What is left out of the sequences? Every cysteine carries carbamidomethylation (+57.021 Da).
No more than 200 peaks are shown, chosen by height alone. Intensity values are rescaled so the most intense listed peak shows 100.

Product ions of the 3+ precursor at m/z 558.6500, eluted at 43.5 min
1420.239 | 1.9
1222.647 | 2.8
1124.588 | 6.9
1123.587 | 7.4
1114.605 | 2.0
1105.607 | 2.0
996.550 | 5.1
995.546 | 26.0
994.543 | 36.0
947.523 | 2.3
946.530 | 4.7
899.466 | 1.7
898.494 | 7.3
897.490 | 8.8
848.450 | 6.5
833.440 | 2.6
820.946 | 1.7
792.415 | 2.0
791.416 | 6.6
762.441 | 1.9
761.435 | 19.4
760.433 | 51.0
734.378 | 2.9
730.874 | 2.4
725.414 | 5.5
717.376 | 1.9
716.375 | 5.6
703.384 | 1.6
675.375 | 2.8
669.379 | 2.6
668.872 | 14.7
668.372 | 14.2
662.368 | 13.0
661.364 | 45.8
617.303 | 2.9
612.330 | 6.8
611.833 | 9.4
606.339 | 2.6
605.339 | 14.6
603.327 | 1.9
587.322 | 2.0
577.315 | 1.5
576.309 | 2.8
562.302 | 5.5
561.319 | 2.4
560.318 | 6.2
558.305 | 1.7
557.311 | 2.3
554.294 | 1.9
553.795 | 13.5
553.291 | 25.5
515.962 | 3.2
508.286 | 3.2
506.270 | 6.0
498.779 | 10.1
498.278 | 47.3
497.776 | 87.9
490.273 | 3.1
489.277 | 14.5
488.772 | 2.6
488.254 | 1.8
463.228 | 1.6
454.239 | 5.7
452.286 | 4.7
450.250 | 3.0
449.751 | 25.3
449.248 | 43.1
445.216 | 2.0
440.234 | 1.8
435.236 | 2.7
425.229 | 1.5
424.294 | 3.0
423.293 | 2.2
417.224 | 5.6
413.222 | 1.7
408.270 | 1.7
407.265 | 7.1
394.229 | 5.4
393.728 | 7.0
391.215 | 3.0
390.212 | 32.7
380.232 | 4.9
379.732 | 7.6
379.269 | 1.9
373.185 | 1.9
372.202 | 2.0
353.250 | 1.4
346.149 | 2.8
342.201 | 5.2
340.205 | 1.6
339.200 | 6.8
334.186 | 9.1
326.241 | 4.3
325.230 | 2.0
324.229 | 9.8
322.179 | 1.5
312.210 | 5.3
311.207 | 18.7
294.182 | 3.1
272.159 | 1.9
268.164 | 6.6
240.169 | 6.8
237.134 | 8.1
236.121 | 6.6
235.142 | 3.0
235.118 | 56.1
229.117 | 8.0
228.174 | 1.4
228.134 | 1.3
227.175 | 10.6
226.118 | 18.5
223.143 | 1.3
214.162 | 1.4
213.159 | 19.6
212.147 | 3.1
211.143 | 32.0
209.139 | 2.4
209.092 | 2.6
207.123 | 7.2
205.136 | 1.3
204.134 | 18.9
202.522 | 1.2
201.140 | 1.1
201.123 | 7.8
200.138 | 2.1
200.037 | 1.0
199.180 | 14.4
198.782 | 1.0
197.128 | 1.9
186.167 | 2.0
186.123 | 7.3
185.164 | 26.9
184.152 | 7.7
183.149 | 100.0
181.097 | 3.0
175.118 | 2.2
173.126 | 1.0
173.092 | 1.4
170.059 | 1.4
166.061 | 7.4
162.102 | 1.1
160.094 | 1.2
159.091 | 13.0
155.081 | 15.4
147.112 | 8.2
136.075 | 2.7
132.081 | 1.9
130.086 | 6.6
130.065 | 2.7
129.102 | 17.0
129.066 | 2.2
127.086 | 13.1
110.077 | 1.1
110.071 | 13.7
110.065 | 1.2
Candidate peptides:
#1 AGPIIVEPHVTAVWGK, 0.99
Molecular formula: C79H124N20O20
Calculated mass: 1672.9301 Da
Precursor mass error: -1.1 ppm
Share of listed intensity explained: 86%
Species: Homo sapiens
Precursor neutral mass: 1672.928 Da
Interpreted peaks: 183.149 [internal PI-CO]; 497.776 [y9++]; 235.118 [internal PH]; 760.433 [y7]; 498.278 [y9++ isotope]; 661.364 [y6]; 449.248 [y8++]; 994.543 [y9]; 390.212 [y3]; 211.143 [internal PI]; 185.164 [internal IV-CO]; 995.546 [y9 isotope]; 553.291 [y10-H2O++]; 449.751 [y8++ isotope]; 213.159 [internal IV]; 761.435 [y7 isotope]; 204.134 [y2]; 311.207 [a4]; 226.118 [b3]; 129.102 [y1-H2O]; 155.081 [internal GP]; 668.872 [y12++ isotope]; 605.339 [internal PHVTAV]; 489.277 [y4]; 199.180 [internal II-CO]; 668.372 [y12++]; 110.071 [Imm-H]; 553.795 [y10-H2O++ isotope]; 127.086 [internal GP-CO]; 662.368 [y6 isotope]; 159.091 [Imm-W]; 227.175 [internal II]; 498.779 [y9++ 2nd isotope]; 324.229 [internal PII]; 611.833 [y11++]; 334.186 [internal PHV]; 897.490 [y8]; 147.112 [y1]; 237.134 [internal HV]; 229.117 [internal VE]; 201.123 [internal VT]; 184.152 [internal PI-CO isotope]; 1123.587 [y10]; 186.123 [y2-H2O]; 898.494 [y8 isotope]; 207.123 [internal PH-CO]; 1124.588 [y10 isotope]; 339.200 [b4]; 612.330 [y11++ isotope]; 268.164 [internal GPI]; 130.086 [y1-NH3]; 236.121 [internal PH isotope]; 560.318 [y5]; 506.270 [internal PHVTA]; 562.302 [y10++]; 312.210 [a4 isotope]; 342.201 [internal IVE]; 996.550 [y9 2nd isotope]; 452.286 [b5]; 326.241 [internal IIV]; 515.962 [y14+++]; 212.147 [internal PI isotope]; 450.250 [y8++ 2nd isotope]; 391.215 [y3 isotope]; 1222.647 [y11]; 435.236 [internal PHVT]; 669.379 [y12++ 2nd isotope]; 606.339 [internal PHVTAV isotope]; 488.772 [y9-H2O++]; 561.319 [y5 isotope]; 209.139 [internal HV-CO]; 423.293 [internal PIIV]; 129.066 [b2]; 325.230 [internal PII isotope]; 372.202 [y7-NH3++]; 186.167 [internal IV-CO isotope]; 762.441 [y7 2nd isotope]; 272.159 [internal VTA]; 554.294 [y10-H2O++ 2nd isotope]; 373.185 [y3-NH3]; 340.205 [b4 isotope]; 463.228 [internal VEPH]; 322.179 [y6-H2O++]; 214.162 [internal IV isotope]; 173.092 [internal TA]; 205.136 [y2 isotope]; 160.094 [Imm-W isotope]; 173.126 [internal VT-CO]

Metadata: organism=Homo sapiens. Peptides were fragmented with HCD.